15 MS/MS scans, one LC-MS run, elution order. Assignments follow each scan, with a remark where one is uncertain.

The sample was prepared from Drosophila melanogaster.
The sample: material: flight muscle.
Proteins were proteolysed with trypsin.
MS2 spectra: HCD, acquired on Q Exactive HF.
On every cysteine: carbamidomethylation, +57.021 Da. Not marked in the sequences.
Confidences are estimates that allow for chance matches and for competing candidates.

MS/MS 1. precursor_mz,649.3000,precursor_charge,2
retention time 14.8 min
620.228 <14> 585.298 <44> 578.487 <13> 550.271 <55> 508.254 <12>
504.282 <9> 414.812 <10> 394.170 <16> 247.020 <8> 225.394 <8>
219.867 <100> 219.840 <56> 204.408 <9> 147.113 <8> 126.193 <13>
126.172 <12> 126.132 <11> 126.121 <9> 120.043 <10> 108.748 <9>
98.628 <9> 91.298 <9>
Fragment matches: -
Ranking: unknown

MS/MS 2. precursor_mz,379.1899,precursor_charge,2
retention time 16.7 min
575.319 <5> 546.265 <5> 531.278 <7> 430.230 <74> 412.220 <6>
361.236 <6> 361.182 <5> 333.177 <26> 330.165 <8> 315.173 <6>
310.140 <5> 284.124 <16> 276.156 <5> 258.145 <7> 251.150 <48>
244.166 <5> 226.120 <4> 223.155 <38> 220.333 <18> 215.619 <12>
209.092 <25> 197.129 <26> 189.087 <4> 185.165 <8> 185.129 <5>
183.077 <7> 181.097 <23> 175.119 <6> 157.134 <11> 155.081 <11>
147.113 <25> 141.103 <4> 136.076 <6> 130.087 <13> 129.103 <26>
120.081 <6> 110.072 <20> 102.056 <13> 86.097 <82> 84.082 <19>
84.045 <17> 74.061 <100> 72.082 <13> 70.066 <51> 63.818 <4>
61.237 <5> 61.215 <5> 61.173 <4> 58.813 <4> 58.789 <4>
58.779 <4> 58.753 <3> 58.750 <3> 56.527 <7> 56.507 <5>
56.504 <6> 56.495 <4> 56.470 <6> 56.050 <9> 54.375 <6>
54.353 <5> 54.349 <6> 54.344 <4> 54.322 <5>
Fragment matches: imm(T) = 74.061 | y(4) = 430.230 | imm(P) = 70.066 | y(3) = 333.177 | y(1)-H2O = 129.103 | y(1) = 147.113 | b(2)-H2O = 209.092 | imm(K-NH3) = 84.082 | imm(E-H2O) = 84.045 | int PGE = 284.124 | y(1)-NH3 = 130.087 | a(1) = 102.056 | y(4)²⁺ = 215.619 | y(5) = 531.278 | y(2)-H2O = 258.145 | y(4)-H2O = 412.220 | b(3)-H2O = 310.140 | y(2) = 276.156
Ranking:
1. EPTPGEK 90%
Bond coverage: 5 of 6
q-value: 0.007

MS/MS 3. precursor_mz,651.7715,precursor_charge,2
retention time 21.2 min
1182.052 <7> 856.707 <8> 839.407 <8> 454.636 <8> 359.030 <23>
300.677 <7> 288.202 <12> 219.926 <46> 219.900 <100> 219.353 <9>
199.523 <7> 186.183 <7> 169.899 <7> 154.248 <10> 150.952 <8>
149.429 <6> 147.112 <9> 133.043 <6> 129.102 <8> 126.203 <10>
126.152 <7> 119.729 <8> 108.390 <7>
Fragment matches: -
Ranking: unassigned

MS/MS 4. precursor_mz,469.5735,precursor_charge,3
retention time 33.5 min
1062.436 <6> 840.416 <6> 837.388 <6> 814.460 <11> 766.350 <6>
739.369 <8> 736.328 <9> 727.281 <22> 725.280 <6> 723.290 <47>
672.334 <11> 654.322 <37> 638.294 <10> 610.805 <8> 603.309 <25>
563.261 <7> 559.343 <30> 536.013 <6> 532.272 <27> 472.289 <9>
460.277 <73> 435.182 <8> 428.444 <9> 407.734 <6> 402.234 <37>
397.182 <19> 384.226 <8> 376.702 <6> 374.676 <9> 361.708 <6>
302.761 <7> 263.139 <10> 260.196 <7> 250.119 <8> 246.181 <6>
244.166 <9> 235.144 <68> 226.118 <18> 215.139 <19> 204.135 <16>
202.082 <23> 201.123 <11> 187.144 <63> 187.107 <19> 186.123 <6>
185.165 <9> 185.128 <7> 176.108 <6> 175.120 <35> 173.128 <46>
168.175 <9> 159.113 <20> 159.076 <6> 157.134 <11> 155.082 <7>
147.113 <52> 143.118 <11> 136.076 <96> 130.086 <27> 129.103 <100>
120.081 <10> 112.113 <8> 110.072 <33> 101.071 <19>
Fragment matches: y(1)-H2O = 129.103 | imm(Y) = 136.076 | y(1) = 147.113 | y(4) = 402.234 | y(11)²⁺ = 654.322 | imm(H) = 110.072 | y(1)-NH3 = 130.086 | a(2) = 159.113 | b(2) = 187.107 | y(2) = 204.135 | y(7) = 814.460 | imm(F) = 120.081 | y(4)-H2O = 384.226 | y(10)²⁺ = 610.805 | y(2)-H2O = 186.123 | y(7)²⁺ = 407.734
Ranking:
1. VSNYEHFKPTGK 99%
Bond coverage: 6 of 11
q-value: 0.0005

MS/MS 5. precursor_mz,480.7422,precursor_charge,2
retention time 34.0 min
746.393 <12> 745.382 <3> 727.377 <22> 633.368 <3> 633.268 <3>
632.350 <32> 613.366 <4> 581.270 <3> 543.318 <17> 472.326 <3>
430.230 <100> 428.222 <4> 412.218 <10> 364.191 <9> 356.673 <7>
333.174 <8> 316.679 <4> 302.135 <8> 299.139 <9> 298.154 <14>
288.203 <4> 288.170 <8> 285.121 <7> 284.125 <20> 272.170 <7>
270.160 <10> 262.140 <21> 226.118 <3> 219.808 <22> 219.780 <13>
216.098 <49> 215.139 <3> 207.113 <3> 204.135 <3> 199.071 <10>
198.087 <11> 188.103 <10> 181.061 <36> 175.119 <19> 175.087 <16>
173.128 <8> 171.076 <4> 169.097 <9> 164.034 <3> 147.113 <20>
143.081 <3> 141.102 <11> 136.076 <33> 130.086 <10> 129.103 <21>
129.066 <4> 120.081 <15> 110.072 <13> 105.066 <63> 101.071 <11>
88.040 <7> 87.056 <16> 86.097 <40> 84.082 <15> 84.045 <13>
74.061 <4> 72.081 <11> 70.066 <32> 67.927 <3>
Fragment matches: -
Ranking: no peptide assigned

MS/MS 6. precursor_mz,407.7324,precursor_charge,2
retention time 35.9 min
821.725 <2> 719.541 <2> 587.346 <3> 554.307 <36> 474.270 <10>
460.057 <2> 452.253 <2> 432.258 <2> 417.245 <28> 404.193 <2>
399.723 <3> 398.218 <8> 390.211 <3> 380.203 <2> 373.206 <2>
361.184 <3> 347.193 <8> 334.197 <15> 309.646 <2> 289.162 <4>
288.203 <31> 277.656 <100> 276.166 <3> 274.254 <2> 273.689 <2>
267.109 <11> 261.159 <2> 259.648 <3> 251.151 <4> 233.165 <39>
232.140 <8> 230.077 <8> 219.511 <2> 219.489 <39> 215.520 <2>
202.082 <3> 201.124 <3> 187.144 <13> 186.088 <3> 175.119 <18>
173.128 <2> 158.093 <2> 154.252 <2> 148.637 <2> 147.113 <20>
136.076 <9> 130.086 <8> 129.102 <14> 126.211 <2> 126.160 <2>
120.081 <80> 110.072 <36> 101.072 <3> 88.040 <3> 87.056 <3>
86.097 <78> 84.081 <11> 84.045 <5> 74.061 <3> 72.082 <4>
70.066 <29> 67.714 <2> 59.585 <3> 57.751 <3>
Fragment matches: -
Ranking: none found

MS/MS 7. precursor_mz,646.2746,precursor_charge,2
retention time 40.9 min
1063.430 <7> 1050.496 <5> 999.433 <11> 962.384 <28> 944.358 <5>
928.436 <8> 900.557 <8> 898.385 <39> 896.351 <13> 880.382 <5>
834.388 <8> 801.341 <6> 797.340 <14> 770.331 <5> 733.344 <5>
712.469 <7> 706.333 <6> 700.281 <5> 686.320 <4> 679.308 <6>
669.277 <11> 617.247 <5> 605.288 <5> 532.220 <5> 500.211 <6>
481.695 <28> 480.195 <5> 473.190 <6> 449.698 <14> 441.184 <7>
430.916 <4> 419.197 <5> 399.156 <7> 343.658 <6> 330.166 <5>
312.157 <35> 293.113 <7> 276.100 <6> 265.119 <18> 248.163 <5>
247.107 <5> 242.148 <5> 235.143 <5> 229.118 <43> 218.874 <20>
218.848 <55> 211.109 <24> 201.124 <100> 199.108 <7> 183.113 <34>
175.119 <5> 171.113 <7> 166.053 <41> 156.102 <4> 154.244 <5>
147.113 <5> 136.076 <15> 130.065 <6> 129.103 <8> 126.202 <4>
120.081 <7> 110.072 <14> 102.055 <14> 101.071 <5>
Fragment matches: a(2) = 201.124 | b(2) = 229.118 | y(1) = 166.053 | y(7)-CH4SO = 898.385 | b(3)-H2O = 312.157 | y(7)²⁺ = 481.695 | y(7) = 962.384 | b(2)-H2O = 211.109 | int PTM[Oxidation]HWQ = 797.340 | a(1) = 102.055 | imm(H) = 110.072 | y(7)-CH4SO²⁺ = 449.698 | y(8)-CH4SO = 999.433 | int PTM[Oxidation]HW = 669.277 | int TP = 199.108 | int TP-CO = 171.113 | y(8) = 1063.430 | y(2)-H2O = 276.100 | y(3) = 480.195 | b(3) = 330.166 | y(4) = 617.247 | imm(Q) = 101.071 | y(8)²⁺ = 532.220
Ranking:
1. EVTPTM[Oxidation]HWQM[Oxidation] 95%
Bond coverage: 5 of 9
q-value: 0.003

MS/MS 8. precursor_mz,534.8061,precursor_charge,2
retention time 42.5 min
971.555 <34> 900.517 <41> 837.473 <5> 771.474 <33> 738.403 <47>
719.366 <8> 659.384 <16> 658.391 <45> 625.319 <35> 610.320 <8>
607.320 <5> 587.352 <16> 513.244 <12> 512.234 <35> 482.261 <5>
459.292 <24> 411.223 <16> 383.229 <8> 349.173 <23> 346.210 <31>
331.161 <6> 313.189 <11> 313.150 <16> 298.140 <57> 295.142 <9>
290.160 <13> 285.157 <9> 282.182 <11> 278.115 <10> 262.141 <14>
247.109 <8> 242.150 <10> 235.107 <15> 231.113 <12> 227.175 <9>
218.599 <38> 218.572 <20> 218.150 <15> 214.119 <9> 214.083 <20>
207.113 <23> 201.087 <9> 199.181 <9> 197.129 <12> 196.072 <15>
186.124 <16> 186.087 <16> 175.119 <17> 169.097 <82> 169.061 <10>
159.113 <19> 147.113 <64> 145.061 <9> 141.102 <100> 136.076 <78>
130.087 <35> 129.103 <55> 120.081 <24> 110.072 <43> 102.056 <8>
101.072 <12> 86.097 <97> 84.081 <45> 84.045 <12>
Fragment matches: a(2) = 141.102 | imm(L/I) = 86.097 | b(2) = 169.097 | y(1) = 147.113 | b(3) = 298.140 | y(1)-H2O = 129.103 | y(7) = 658.391 | imm(K-NH3) = 84.081 | y(9) = 900.517 | y(1)-NH3 = 130.087 | y(10) = 971.555 | y(8) = 771.474 | y(4) = 346.210 | y(5) = 459.292 | y(6) = 587.352 | b(4) = 411.223 | y(2) = 218.150 | imm(E-H2O) = 84.045 | imm(Q) = 101.072 | int LAQ = 313.189 | int QI = 242.150 | int AE = 201.087 | b(6) = 610.320 | imm(E) = 102.056 | a(4) = 383.229 | b(5) = 482.261
Ranking:
1. PAELAQIGAAK 90%
Bond coverage: 9 of 10

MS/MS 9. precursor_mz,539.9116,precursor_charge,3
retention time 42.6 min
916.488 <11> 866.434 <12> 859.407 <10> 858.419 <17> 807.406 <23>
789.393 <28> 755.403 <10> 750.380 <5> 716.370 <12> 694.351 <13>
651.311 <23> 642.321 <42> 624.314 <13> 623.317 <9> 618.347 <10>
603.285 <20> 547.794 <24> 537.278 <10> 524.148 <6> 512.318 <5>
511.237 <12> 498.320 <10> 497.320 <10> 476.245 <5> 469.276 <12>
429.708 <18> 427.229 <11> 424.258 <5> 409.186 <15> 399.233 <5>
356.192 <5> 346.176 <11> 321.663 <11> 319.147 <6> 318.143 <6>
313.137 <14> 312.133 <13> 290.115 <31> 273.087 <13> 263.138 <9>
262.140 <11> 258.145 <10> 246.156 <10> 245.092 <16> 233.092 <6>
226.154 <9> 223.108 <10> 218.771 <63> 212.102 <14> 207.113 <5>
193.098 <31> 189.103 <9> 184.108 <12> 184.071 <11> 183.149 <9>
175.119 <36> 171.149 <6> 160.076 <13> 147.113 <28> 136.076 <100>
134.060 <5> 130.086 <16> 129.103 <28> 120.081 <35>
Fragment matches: y(1) = 147.113 | y(1)-H2O = 129.103 | y(10)²⁺ = 547.794 | y(1)-NH3 = 130.086 | y(8)-H2O = 866.434 | y(6) = 618.347 | y(7) = 755.403 | y(2)-H2O = 258.145 | b(4) = 524.148
Ranking:
1. M[Oxidation]M[Oxidation]NDPLEHATGIEK 90%
Bond coverage: 4 of 13
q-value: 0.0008

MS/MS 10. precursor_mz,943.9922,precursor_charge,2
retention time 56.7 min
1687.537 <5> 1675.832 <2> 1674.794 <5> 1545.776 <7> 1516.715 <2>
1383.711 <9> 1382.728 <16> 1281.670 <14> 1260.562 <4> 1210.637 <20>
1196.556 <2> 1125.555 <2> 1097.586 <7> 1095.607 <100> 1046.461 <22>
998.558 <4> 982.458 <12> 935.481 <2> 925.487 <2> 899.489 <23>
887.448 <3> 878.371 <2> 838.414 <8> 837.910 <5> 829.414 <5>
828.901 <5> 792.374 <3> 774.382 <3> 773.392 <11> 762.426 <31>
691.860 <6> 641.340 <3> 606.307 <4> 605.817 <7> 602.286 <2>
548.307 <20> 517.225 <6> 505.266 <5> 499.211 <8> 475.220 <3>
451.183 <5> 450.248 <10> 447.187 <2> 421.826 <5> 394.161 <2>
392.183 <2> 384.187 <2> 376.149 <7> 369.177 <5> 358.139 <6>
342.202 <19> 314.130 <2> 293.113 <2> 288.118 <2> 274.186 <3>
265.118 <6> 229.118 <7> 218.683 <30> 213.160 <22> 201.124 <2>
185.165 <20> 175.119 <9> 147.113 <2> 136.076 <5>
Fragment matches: y(10) = 1095.607 | y(7) = 762.426 | y(8) = 899.489 | b(2) = 213.160 | y(11) = 1210.637 | a(2) = 185.165 | y(10)²⁺ = 548.307 | b(3) = 342.202 | y(13) = 1382.728 | y(12) = 1281.670 | y(14)²⁺ = 773.392 | y(8)²⁺ = 450.248 | y(1) = 175.119 | y(15)²⁺+i = 838.414 | int VE = 229.118 | int EYT-H2O = 376.149 | y(11)²⁺ = 605.817 | y(14) = 1545.776 | int YT = 265.118 | y(13)²⁺ = 691.860 | y(15)-NH3²⁺ = 829.414 | y(15) = 1674.794 | y(15)²⁺ = 837.910 | imm(Y) = 136.076 | int YTAD = 451.183 | y(15)-H2O²⁺ = 828.901 | b(4) = 505.266 | b(5) = 606.307 | y(9) = 998.558 | y(2) = 274.186 | y(12)²⁺ = 641.340 | y(16)²⁺ = 887.448 | b(7) = 792.374 | prec-NH3²⁺ = 935.481 | int EY = 293.113 | int VE-CO = 201.124 | int VEY = 392.183 | b(10) = 1125.555 | int TAD = 288.118 | int EYT = 394.161
Ranking:
1. IVEYTADPVHGFNAVVR 99%
Bond coverage: 12 of 16
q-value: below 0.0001

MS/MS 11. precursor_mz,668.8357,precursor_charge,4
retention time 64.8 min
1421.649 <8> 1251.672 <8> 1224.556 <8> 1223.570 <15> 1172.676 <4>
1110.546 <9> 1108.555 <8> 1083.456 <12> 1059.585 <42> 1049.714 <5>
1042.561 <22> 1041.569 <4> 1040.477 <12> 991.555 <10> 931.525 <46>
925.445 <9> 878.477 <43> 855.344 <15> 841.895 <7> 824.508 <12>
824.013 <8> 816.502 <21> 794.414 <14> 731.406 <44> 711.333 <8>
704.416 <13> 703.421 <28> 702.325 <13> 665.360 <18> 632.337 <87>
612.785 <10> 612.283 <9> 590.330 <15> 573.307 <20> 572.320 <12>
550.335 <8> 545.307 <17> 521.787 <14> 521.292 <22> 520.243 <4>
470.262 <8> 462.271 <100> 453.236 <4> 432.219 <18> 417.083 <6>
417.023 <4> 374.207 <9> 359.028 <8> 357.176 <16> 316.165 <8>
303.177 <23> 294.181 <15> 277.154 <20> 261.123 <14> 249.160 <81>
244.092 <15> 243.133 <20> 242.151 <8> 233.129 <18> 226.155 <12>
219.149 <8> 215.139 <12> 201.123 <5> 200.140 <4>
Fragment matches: y(5) = 632.337 | y(6) = 731.406 | y(7) = 878.477 | y(2) = 303.177 | y(3) = 432.219 | y(4) = 545.307 | b(11) = 1223.570 | b(6)-NH3 = 590.330 | b(13)-H2O²⁺ = 702.325 | b(2) = 226.155 | y(8) = 991.555 | b(11)²⁺+i = 612.785 | b(11)²⁺ = 612.283 | int PYL = 374.207 | b(13)²⁺ = 711.333 | y(10) = 1251.672 | b(13) = 1421.649
Ranking:
1. PKPVANQEDEDPTPYLFVSLEQR 90%
Bond coverage: 10 of 22
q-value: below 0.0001

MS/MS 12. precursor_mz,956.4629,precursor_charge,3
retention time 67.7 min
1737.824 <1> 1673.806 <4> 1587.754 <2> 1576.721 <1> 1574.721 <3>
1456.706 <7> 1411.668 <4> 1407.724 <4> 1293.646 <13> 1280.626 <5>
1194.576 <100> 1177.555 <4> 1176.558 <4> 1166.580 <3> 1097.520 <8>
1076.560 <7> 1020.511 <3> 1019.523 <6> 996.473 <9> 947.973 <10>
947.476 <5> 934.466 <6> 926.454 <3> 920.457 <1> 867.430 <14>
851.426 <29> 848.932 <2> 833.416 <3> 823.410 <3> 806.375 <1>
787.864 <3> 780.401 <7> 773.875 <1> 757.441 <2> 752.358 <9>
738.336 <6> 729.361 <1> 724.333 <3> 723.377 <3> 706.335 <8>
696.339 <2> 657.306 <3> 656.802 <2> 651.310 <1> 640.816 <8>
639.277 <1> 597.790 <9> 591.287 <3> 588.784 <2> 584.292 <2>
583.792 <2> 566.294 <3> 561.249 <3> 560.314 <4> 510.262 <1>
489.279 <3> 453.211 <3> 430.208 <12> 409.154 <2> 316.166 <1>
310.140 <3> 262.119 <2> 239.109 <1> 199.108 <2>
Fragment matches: y(11) = 1194.576 | b(8) = 851.426 | y(8) = 867.430 | y(12) = 1293.646 | int PAFN = 430.208 | b(7) = 752.358 | y(11)²⁺ = 597.790 | y(9) = 996.473 | b(13)²⁺ = 706.335 | b(12)²⁺ = 640.816 | y(10) = 1097.520 | y(13) = 1456.706 | y(7) = 780.401 | b(10) = 1019.523 | b(12) = 1280.626 | b(15) = 1673.806 | y(11)-NH3 = 1177.555 | y(11)-H2O = 1176.558 | y(5) = 560.314 | b(13) = 1411.668 | b(14)²⁺ = 787.864 | int PAFNM = 561.249 | y(6) = 723.377 | b(14) = 1574.721 | b(5) = 566.294 | b(11) = 1166.580 | b(8)-H2O = 833.416 | y(4) = 489.279 | b(4) = 453.211 | int FN = 262.119 | b(11)²⁺+i = 584.292 | int NMY = 409.154 | b(11)²⁺ = 583.792 | y(14) = 1587.754 | y(11)-H2O²⁺ = 588.784 | int PT = 199.108 | int PAF = 316.166 | b(10)²⁺ = 510.262
Ranking:
1. LSHDLGEVPAFNMYVPTESGYASNLR 99%
Bond coverage: 17 of 25
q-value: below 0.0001

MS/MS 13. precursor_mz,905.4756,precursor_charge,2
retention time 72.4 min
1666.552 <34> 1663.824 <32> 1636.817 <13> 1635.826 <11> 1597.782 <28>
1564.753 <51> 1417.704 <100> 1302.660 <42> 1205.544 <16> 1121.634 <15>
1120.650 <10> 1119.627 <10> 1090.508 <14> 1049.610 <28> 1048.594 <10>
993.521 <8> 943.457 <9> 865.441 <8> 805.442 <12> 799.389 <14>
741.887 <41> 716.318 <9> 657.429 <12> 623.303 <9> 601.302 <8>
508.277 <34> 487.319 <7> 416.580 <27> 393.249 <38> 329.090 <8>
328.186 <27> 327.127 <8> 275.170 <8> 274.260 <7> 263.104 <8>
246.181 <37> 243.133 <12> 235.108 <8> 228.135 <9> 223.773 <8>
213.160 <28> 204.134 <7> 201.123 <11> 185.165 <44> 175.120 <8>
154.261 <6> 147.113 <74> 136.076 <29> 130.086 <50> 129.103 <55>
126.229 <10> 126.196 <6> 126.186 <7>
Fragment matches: b(12) = 1417.704 | y(1) = 147.113 | y(1)-H2O = 129.103 | b(13) = 1564.753 | y(1)-NH3 = 130.086 | a(2) = 185.165 | b(11) = 1302.660 | y(12)²⁺ = 741.887 | y(3) = 393.249 | y(2) = 246.181 | y(4) = 508.277 | b(14) = 1663.824 | b(2) = 213.160 | y(13) = 1597.782 | b(3) = 328.186 | y(13)²⁺ = 799.389 | a(14)+i = 1636.817 | a(14) = 1635.826 | int NL = 228.135 | y(5) = 623.303 | y(8) = 993.521 | int DF = 263.104 | int DF-CO = 235.108
Ranking:
1. VIDFNLDRTLDDFVK 99%
Bond coverage: 8 of 14
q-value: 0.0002

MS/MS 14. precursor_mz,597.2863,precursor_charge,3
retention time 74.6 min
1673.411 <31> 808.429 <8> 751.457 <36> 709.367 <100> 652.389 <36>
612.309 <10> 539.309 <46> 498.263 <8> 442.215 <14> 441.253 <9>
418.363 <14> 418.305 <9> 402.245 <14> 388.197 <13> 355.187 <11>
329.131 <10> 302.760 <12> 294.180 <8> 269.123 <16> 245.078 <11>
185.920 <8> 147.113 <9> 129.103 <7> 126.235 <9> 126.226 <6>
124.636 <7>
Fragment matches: y(6) = 709.367 | int PNG = 269.123 | y(6)²⁺ = 355.187 | y(5) = 612.309 | y(3) = 441.253 | y(1) = 147.113 | y(2) = 294.180 | y(4) = 498.263 | y(7) = 808.429 | y(1)-H2O = 129.103
Ranking:
1. QIDESDFFVPNGFFK 99%
Bond coverage: 7 of 14
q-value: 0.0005

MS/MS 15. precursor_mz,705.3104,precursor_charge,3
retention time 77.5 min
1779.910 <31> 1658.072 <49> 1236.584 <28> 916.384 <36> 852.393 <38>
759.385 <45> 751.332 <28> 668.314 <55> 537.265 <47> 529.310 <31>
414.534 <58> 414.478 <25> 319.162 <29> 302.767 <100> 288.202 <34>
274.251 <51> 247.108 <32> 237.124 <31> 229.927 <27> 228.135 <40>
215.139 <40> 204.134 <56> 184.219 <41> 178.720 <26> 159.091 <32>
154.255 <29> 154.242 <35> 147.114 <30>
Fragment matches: y(2) = 204.134 | y(6) = 668.314 | y(5) = 537.265 | y(8)-CH4SO = 852.393 | y(8) = 916.384 | y(1) = 147.114 | y(3) = 319.162 | y(12)-NH3²⁺ = 751.332
Ranking:
1. TTYTELYYYTM[Oxidation]MAFDGK 85%
Bond coverage: 6 of 16
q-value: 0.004